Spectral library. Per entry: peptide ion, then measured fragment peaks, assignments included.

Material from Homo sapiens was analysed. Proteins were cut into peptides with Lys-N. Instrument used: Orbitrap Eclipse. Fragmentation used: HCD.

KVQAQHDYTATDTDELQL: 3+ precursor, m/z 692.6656
  [129.1021,451]
  [130.0498,55]
  [131.1187,73]
  [132.1019,187] y1
  [136.0754,60] immonium Y
  [173.0925,58] int. TA
  [197.1283,180]
  [212.1397,62]
  [217.0819,182] int. TD
  [225.1237,85]
  [229.0299,221]
  [242.1497,816] y2-18
  [243.1315,500] y2-17
  [245.0763,181] int. DE
  [260.1603,286] y2
  [314.0991,59]
  [346.1250,81] int. TDE
  [356.2212,94] y3-17
  [433.1614,73]
  [461.1494,65] int. DTDE
  [481.2259,86]
  [485.7433,107] b8^2
  [504.1916,73]
  [527.2591,133] b9-18^2
  [536.2625,226] b9^2
  [536.7729,105]
  [549.7754,56]
  [555.3142,58]
  [562.7792,159] b10-18^2
  [571.7847,269] b10^2
  [600.2972,87] y5-17
  [613.3047,195] b11-18^2
  [622.3105,224] b11^2
  [670.8154,133] b12-18^2
  [671.8036,58]
  [679.8159,545] b12^2
  [694.3091,109]
  [708.8397,56]
  [721.3353,256] b13-18^2
  [730.3456,156] b13^2
  [730.8518,177] b13^2 isotope
  [765.8511,79]
  [769.8527,75]
  [778.8469,342] b14-18^2
  [787.8565,999] b14^2
  [807.4106,199] b7
  [808.3945,116]
  [829.8787,75]
  [830.3765,125]
  [838.3837,124]
  [843.3589,220]
  [852.3780,632] b15^2
  [909.4196,83]
  [970.4656,232] b8
  [971.4872,108]
  [1020.4232,55]
  [1071.5240,181] b9
  [1124.5393,58] b10-18
  [1142.5608,255] b10
  [1225.5951,60] b11-18
  [1243.6163,77] b11
  [1244.5719,59]
  [1358.6431,95] b12
  [1359.6167,69]
Est. probability: 99%